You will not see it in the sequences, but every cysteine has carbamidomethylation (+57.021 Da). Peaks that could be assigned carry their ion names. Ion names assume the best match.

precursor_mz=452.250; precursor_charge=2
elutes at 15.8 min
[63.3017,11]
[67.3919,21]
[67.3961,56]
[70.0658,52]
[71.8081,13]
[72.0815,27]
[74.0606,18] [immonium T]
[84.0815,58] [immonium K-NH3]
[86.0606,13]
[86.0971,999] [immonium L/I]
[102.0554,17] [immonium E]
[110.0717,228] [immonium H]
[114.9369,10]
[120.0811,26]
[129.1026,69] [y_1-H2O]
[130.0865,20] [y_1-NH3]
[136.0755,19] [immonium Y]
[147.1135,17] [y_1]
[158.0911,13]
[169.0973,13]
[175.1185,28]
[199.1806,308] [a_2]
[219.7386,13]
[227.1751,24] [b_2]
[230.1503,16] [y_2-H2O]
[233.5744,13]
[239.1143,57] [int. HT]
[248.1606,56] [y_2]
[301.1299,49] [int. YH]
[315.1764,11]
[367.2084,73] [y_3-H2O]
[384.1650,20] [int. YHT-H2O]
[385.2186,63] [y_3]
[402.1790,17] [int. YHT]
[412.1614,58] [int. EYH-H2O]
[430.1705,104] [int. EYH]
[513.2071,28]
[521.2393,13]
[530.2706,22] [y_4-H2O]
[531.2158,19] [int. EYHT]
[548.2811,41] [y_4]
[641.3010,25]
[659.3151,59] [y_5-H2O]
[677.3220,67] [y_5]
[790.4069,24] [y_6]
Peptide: LIEYHTK (0.99)
Modifications: none | Calculated mass: 902.4862 Da | Cleavages seen: 6 of 6 | Measured neutral mass: 902.485 Da | Specificity: one end was not made by the enzyme | Order not fixed by the main ion series: none

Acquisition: Organism: Rattus rattus. Sample conditions: material: limb bone; extract: acid-insoluble guanidine hydrochloride extract. Peptides were produced with trypsin as the protease. Instrument for these spectra: Q Exactive HF.